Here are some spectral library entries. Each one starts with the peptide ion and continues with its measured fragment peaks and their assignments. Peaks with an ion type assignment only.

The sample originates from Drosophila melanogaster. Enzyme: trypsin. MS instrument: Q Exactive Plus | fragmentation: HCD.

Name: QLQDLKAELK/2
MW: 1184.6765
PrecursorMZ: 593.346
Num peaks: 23
84.045 124 imm. E-H2O
84.081 292 imm. K-NH3
86.097 478 imm. L/I
101.071 187 a1+
129.102 455 y1-H2O+
130.087 142 y1-NH3+
147.113 285 y1+
214.155 278 a2+
224.140 80 b2-H2O+
225.123 69 b2-NH3+
242.150 151 b2+
260.197 360 y2+
353.182 103 b3-NH3+
460.277 127 y4+
468.209 181 b4-NH3+
529.316 80 y9++
584.341 910 precursor-H2O++
584.834 999 precursor-NH3++
588.372 84 y5+
701.455 81 y6+
816.484 136 y7+
909.467 126 b8-NH3+
944.541 213 y8+
Reliability: very strong, 99%

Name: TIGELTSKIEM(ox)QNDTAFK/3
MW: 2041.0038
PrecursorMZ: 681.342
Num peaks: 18
147.113 93 y1+
187.071 33 int GE
187.144 999 a2+
215.139 206 b2+
254.150 33 b3-H2O+
272.160 47 b3+
294.182 63 y2+
300.155 35 int IGE
401.203 58 b4+
466.267 64 y4+
714.347 70 y12++
764.870 123 y13++
821.412 86 y14++
882.445 179 y16-CH4SO++
905.437 44 y16-H2O++
914.443 657 y16++
1099.472 78 y9+
1212.560 51 y10+
Reliability: very strong, 99%